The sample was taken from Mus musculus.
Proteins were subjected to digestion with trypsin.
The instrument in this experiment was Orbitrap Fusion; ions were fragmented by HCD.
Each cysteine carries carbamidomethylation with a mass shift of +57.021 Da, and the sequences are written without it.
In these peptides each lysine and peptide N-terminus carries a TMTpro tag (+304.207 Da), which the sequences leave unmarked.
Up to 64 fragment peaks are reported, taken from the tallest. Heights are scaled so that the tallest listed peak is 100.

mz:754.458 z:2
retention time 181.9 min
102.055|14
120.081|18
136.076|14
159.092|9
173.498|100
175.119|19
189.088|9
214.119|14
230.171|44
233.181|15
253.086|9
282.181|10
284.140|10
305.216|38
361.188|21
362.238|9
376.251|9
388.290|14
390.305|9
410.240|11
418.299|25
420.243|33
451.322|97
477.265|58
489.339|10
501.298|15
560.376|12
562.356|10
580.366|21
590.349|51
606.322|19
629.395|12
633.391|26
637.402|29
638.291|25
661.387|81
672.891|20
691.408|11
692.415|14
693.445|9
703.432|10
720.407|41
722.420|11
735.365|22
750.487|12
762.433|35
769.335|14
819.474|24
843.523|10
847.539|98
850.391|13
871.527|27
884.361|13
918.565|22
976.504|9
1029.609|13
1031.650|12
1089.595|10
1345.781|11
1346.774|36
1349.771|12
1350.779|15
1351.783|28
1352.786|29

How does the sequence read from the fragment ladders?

The neutral mass of the precursor (m/z 754.458, 2+) is 1506.901 Da.

y-ion ladder, read starting at the C-terminus, from H2O plus a proton (19.018):
y1 451.322: +432.304 = K(+304.21)
y2 637.402: +186.080 = W
y3 750.487: +113.085 = L/I
y4 847.539: +97.052 = P
Remaining mass between the last y ion and MH+: 660.37 = residues not identified by this step

b series from the N-terminal end, starting value H+ (1.007):
b1 362.238: +361.231 = G with the terminal +304.21
b2 477.265: +115.027 = D
b3 590.349: +113.084 = L/I
b4 661.387: +71.038 = A
b6 871.527: +210.140 = possibly L/I + P
Taking water and the last b ion from MH+ leaves 618.37 = possibly K(+304.21) + W

Peptide: GDLAPLWK | calculated mass: 1506.906 Da. The ladders do not distinguish L from I.

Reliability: confident
Peaks accounted for: 451.322: y1, 637.402: y2, 750.487: y3, 847.539: y4, 362.238: b1, 477.265: b2, 590.349: b3, 661.387: b4, 871.527: b6, 562.356: a3, 633.391: a4, 282.181: internal LAP, 159.092: immonium W, 305.216: tag ion
Apparently also in the isolation window: AIACVVTACSTELEK (3+), giving 489.339: b2, 560.376: b3, 580.366: y2, 693.445: y3, 720.407: b4, 819.474: b5